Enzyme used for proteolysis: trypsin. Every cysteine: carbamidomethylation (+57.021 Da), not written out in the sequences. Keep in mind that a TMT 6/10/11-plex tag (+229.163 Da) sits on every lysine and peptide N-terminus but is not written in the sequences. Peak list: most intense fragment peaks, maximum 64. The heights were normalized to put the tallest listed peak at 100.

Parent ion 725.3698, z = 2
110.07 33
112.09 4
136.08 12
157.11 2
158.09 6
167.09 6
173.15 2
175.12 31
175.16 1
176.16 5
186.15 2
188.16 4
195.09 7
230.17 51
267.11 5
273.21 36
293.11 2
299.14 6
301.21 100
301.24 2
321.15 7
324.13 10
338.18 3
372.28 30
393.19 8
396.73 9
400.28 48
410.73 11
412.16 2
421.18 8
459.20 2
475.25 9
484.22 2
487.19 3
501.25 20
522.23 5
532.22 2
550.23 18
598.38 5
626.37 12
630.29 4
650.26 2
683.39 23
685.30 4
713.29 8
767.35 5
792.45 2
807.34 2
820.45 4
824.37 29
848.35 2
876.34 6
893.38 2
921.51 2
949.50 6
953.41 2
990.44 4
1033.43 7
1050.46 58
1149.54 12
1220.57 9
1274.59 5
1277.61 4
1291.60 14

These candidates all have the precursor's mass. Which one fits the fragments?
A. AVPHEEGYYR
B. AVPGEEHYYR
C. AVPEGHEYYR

C: AVPEGHEYYR. Ion types: b and y; matched: 10 for A, 12 for B and 17 for C.

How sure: near certain
Peak assignments: 175.12 y1, 338.18 y2, 501.25 y3, 630.29 y4, 767.35 y5, 824.37 y6, 953.41 y7, 1050.46 y8, 1149.54 y9, 301.21 b1, 400.28 b2, 626.37 b4, 683.39 b5, 820.45 b6, 410.73 b6^2, 949.50 b7, 475.25 b7^2, 157.11 y1-H2O, 158.09 y1-NH3, 321.15 y2-NH3, 484.22 y3-NH3, 807.34 y6-NH3, 1033.43 y8-NH3, 273.21 a1, 372.28 a2, 598.38 a4, 792.45 a6, 167.09 internal GH-CO, 195.09 internal GH, 267.11 internal HE, 293.11 internal EY, 324.13 internal EGH, 421.18 internal PEGH, 487.19 internal GHEY, 550.23 internal PEGHE, 713.29 internal PEGHEY, 110.07 immonium H, 112.09 immonium R-NH3, 136.08 immonium Y, 230.17 intact tag